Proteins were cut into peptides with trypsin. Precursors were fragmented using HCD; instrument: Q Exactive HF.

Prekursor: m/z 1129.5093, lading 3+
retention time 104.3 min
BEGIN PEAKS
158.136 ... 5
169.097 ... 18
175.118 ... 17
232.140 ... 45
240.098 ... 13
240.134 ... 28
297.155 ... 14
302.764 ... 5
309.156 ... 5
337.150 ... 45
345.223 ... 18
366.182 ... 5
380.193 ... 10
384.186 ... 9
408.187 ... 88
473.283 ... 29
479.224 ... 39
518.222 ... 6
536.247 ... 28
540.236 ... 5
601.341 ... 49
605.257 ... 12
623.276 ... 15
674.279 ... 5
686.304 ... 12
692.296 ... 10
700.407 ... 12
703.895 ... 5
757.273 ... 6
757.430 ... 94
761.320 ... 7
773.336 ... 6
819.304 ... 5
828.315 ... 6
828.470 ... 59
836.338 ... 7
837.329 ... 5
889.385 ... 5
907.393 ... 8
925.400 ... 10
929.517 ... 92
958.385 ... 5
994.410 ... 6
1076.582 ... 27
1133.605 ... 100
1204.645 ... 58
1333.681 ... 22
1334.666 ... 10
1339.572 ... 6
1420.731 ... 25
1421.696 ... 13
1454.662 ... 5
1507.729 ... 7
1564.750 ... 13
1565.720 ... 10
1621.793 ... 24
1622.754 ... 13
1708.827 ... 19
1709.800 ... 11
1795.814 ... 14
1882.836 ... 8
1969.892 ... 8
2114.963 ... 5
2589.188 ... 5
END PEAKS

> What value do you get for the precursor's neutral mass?
A neutral mass of 3385.506 Da follows from (m/z − 1.00728) × 3.

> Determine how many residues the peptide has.
A total of 38 residues.

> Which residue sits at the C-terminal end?
The residue is arginine (R).

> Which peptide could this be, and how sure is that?
- (pyro)-QQPAAGSSSGASSSSGSSSSSGGSSEAGFTAGVQQLGR - 99%

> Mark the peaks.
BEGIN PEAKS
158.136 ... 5 unassigned
169.097 ... 18 int(PA)
175.118 ... 17 y1
232.140 ... 45 y2
240.098 ... 13 b2
240.134 ... 28 int(PAA)
297.155 ... 14 int(QPA)
302.764 ... 5 unassigned
309.156 ... 5 a3
337.150 ... 45 b3
345.223 ... 18 y3
366.182 ... 5 unassigned
380.193 ... 10 a4
384.186 ... 9 int(PAAGS)
408.187 ... 88 b4
473.283 ... 29 y4
479.224 ... 39 b5
518.222 ... 6 unassigned
536.247 ... 28 b6
540.236 ... 5 unassigned
601.341 ... 49 y5
605.257 ... 12 unassigned
623.276 ... 15 b7
674.279 ... 5 unassigned
686.304 ... 12 unassigned
692.296 ... 10 b8-H2O
700.407 ... 12 y6
703.895 ... 5 unassigned
757.273 ... 6 unassigned
757.430 ... 94 y7
761.320 ... 7 unassigned
773.336 ... 6 unassigned
819.304 ... 5 unassigned
828.315 ... 6 unassigned
828.470 ... 59 y8
836.338 ... 7 unassigned
837.329 ... 5 b10-NH3
889.385 ... 5 unassigned
907.393 ... 8 b11-H2O
925.400 ... 10 b11
929.517 ... 92 y9
958.385 ... 5 unassigned
994.410 ... 6 b12-H2O
1076.582 ... 27 y10
1133.605 ... 100 y11
1204.645 ... 58 y12
1333.681 ... 22 y13
1334.666 ... 10 unassigned
1339.572 ... 6 unassigned
1420.731 ... 25 y14
1421.696 ... 13 unassigned
1454.662 ... 5 y33²⁺
1507.729 ... 7 y15
1564.750 ... 13 y16
1565.720 ... 10 unassigned
1621.793 ... 24 y17
1622.754 ... 13 unassigned
1708.827 ... 19 y18
1709.800 ... 11 unassigned
1795.814 ... 14 unassigned
1882.836 ... 8 unassigned
1969.892 ... 8 y21
2114.963 ... 5 unassigned
2589.188 ... 5 unassigned
END PEAKS

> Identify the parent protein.
Uncharacterized protein (CHLRE_02g099800v5, A0A2K3E286), residues 80 to 117.

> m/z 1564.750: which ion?
The signal at m/z 1564.750 is annotated y16: the last 16 residues (GSSEAGFTAGVQQLGR), charge 1+.